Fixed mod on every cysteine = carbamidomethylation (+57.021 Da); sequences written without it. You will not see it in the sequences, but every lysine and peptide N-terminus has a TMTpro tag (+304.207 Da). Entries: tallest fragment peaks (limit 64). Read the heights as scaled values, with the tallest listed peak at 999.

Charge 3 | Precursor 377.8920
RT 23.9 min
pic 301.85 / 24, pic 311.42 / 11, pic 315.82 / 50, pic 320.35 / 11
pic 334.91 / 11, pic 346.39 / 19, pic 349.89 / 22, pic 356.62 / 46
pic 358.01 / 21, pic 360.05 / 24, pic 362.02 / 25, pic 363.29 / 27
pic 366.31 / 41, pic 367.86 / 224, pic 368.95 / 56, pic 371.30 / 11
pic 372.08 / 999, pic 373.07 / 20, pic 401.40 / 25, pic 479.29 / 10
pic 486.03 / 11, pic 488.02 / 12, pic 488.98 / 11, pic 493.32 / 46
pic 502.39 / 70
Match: GMHTIIR
Confidence in the match: confident, 98%
PTMs: only the fixed ones | Theoretical neutral mass: 1130.6555 Da | Mass error: -1.2 ppm | Intensity explained: 62% | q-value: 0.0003 | Protein: Uridine-cytidine kinase-like 1 (UCKL1, Q9NWZ5) | Order taken from the database: G1-M2, I5-R7
Matched peaks:
  401.40 y3
  502.39 y4
  493.32 b2
  372.08 precursor-H2O 3+

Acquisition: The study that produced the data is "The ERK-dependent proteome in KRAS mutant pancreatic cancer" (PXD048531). Species of origin: Homo sapiens. Experimental condition: material: cultured cells; health: pancreatic ductal adenocarcinoma (KRAS mutant); extract: total peptides (global proteome); multiplexed conditions: SCH772984 1 uM vs vehicle (DMSO), 1 h and 24 h; fraction: 8. Proteins were proteolysed with trypsin. The instrument in this experiment was Orbitrap Fusion Lumos; ions were fragmented by CID. Fragment tolerance: 0.5 m/z.